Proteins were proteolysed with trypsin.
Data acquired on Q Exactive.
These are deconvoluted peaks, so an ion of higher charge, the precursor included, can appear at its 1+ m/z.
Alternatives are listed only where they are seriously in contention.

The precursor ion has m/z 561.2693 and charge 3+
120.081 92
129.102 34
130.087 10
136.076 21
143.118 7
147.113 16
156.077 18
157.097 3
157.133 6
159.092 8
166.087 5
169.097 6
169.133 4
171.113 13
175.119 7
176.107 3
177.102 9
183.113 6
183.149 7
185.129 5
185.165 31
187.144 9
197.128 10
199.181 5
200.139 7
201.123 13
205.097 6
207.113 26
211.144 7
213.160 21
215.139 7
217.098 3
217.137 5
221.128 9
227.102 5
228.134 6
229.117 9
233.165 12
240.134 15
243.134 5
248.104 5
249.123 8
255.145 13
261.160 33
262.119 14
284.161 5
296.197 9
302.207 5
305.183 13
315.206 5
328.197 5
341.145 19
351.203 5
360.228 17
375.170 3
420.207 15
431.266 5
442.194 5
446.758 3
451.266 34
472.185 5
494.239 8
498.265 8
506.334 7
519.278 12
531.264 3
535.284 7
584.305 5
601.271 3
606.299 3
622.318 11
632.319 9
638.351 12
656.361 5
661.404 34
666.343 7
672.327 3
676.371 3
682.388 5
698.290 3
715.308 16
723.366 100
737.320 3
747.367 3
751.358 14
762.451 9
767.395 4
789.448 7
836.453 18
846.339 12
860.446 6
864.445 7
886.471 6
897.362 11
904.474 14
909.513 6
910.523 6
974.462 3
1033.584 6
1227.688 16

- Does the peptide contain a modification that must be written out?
  Yes. Modification(s): carbamidomethylation on C2.

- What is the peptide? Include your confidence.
  LC(cam)TPENMIGFVDSAK (confidence 0.95)

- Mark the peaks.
  120.081 (F immonium), 129.102 (y_1-H2O), 130.087 (y_1-NH3), 147.113 (y_1), 200.139 (y_2-H2O), 201.123 (y_2-NH3), 305.183 (y_3), 341.145 (internal-PEN), 375.170 (b_3), 420.207 (y_4), 442.194 (internal-TPEN), 472.185 (internal-PENM), 519.278 (y_5), 601.271 (b_5), 666.343 (y_6), 698.290 (b_6-NH3), 715.308 (b_6), 723.366 (y_7), 836.453 (y_8), 846.339 (b_7)

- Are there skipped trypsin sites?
  No site was missed.

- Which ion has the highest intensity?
  m/z 723.366 = y_7; the last 7 residues (GFVDSAK), charge 1+.

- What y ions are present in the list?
  y1, y3, y4, y5, y6, y7 and y8.

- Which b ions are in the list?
  b3, b5, b6 and b7.